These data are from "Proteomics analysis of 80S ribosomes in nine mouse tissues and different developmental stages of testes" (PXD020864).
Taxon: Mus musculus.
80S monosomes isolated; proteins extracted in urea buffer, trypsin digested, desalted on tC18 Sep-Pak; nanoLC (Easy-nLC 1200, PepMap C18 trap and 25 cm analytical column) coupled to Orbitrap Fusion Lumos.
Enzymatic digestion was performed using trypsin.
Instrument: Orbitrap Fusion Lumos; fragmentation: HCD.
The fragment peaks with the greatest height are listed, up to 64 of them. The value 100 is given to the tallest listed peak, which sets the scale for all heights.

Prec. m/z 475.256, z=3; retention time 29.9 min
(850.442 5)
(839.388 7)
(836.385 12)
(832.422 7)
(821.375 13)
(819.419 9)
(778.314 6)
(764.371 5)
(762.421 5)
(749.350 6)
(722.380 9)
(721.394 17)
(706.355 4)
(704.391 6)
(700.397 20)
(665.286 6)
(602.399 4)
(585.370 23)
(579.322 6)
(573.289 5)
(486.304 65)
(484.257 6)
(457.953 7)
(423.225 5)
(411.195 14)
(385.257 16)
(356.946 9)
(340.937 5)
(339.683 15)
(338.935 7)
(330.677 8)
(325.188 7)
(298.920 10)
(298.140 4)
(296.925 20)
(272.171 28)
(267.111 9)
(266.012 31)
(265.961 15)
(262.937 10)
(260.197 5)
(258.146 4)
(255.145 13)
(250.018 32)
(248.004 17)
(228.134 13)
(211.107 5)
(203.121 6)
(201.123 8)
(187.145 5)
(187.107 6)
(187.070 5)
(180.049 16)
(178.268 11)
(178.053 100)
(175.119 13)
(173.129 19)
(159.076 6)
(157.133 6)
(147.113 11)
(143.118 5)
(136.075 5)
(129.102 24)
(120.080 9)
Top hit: EHKESLDVTIPR (prob. 99%)
Modified residues: none
Calculated monoisotopic mass: 1422.7467 Da
Explained intensity: 28%
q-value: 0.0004
Source protein: Cytochrome P450 2C54 (Cyp2c54, Q6XVG2)
Position in protein: 250-261
Observed mass: 1422.746 Da
Order taken from the database: E1-H2, K3-L6
Ions assigned: 175.119 = y(1), 272.171 = y(2), 385.257 = y(3), 486.304 = y(4), 585.370 = y(5), 700.397 = y(6), 579.322 = y(10)^2+, 267.111 = b(2), 839.388 = b(7), 255.145 = y(2)-17, 706.355 = b(6)-18, 821.375 = b(7)-18, 411.195 = b(7)-18^2+